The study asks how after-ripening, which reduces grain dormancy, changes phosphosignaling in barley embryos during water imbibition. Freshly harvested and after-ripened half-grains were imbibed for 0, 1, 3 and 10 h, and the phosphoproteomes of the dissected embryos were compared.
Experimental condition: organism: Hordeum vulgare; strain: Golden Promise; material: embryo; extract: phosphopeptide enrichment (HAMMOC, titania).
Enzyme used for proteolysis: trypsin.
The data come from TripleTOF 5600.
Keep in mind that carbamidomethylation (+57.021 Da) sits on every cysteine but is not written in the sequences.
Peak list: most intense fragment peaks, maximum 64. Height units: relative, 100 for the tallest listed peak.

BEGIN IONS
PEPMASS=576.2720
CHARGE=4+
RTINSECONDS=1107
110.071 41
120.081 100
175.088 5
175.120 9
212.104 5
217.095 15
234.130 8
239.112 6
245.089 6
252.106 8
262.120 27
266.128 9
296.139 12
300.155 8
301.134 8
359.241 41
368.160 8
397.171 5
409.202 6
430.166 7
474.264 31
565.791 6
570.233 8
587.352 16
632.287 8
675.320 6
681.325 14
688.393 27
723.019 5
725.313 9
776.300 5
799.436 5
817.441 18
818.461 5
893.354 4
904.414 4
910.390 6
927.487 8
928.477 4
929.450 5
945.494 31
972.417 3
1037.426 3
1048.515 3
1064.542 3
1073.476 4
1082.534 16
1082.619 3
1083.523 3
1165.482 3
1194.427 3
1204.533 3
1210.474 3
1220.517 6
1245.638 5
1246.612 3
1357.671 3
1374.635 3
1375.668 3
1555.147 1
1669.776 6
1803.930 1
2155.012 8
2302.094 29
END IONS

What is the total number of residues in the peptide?
Peptide length = 19 residues.

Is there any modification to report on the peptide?
None.

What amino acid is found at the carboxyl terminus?
The residue is arginine (R).

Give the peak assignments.
175.120 -> y1 +R, 359.241 -> y3 +AL, 474.264 -> y4 +D, 587.352 -> y5 +L, 688.393 -> y6 +T, 817.441 -> y7 +E, 945.494 -> y8 +Q, 1245.638 -> y10 +YH, 1669.776 -> y14, 2155.012 -> y18, 262.120 -> b2 +FN, 1220.517 -> b10, 972.417 -> b16(2+), 799.436 -> y7-18, 927.487 -> y8-18, 928.477 -> y8-17, 1064.542 -> y9-18, 245.089 -> b2-17, 910.390 -> b8-18, 239.112 -> internal TH, 300.155 -> internal LDA, 368.160 -> internal THE, 110.071 -> imm(H), 120.081 -> imm(F)

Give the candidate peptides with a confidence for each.
FNFSHGTHEYHQETLDALR (0.99)

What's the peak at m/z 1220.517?
The identity of the m/z 1220.517 peak is b10: the first 10 residues (FNFSHGTHEY), charge 1+.

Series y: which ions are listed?
y1, y3, y4, y5, y6, y7, y8, y10, y14 and y18.